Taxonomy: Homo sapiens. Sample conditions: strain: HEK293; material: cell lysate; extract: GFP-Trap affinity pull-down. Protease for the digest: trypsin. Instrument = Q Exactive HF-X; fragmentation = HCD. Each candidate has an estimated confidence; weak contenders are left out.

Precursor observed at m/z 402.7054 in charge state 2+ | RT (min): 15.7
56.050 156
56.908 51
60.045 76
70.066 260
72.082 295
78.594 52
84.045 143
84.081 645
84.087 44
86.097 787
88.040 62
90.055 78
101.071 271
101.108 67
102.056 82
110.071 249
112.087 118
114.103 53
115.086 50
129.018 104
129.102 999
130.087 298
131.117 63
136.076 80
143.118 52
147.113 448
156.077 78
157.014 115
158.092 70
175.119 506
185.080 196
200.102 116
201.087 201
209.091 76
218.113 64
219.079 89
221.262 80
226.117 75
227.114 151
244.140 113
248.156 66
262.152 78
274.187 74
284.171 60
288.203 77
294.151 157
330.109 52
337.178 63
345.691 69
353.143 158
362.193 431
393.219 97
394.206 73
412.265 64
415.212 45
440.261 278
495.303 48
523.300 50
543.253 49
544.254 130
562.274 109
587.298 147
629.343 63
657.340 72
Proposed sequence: SRPVM[Oxidation]QA
Conf.: 95%
Elemental formula: C32H57N11O11S
Precursor mass error: +0.3 ppm
Intensity explained: 26%
Protein: Nitric oxide synthase-interacting protein (NOSIP, Q9Y314)
Protein's organism: Homo sapiens
Residues the ladder does not order: S1-R2, P3-V4
Labelled peaks: 72.082: imm. V, 440.261: b4, 101.071: imm. Q, 70.066: imm. P, 201.087: y2-NH3, 294.151: b5++, 227.114: b2-NH3, 587.298: b5, 84.045: imm. Q-NH3, 112.087: imm. R-NH3, 200.102: y2-H2O, 244.140: b2, 90.055: y1, 60.045: a1, 412.265: a4, 218.113: y2, 523.300: b5-CH4SO